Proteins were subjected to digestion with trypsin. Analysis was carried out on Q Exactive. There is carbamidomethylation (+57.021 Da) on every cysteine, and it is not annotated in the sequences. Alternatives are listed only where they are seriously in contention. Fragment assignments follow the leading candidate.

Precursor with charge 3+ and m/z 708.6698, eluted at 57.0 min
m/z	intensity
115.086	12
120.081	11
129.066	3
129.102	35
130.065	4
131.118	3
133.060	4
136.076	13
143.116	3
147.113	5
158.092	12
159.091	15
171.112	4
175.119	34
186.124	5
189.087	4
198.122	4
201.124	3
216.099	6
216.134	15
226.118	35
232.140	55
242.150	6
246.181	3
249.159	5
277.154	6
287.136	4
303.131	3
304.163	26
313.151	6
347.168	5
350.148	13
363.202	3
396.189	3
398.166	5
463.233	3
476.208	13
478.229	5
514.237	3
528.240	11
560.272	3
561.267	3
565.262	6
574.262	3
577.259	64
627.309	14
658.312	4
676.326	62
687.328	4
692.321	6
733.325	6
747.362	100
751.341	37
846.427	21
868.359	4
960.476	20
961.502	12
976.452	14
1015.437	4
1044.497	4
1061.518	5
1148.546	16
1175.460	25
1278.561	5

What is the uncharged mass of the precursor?
It comes to 2122.988 Da, via (m/z − 1.00728) × 3.

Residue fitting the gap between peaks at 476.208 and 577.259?
The gap is 101.051, which matches threonine (T), residue mass 101.048.

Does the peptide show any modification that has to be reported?
Nope.

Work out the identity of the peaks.
175.119 (y1) | 232.140 (y2) | 347.168 (y3) | 476.208 (y4) | 577.259 (y5) | 676.326 (y6) | 747.362 (y7) | 846.427 (y8) | 960.476 (y9) | 1061.518 (y10) | 1148.546 (y11) | 687.328 (y13(2+)) | 216.134 (b2) | 363.202 (b3) | 478.229 (b4) | 565.262 (b5) | 751.341 (b6) | 976.452 (b8) | 1278.561 (b11) | 158.092 (y1-NH3) | 658.312 (y6-H2O) | 1044.497 (y10-NH3) | 198.122 (b2-H2O) | 733.325 (b6-H2O) | 574.262 (b10-NH3(2+)) | 143.116 (internal VA-CO) | 171.112 (internal VA) | 189.087 (internal ST) | 201.124 (internal VT) | 216.099 (internal QS) | 226.118 (internal PQ) | 303.131 (internal STN) | 313.151 (internal PQS) | 528.240 (internal PQSTN) | 627.309 (internal PQSTNV) | 120.081 (immonium F) | 159.091 (immonium W)

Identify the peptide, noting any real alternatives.
SKFDSWPQSTNVAVTEDGR (very strong, 99%)

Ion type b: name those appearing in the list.
b2, b3, b4, b5, b6, b8 and b11.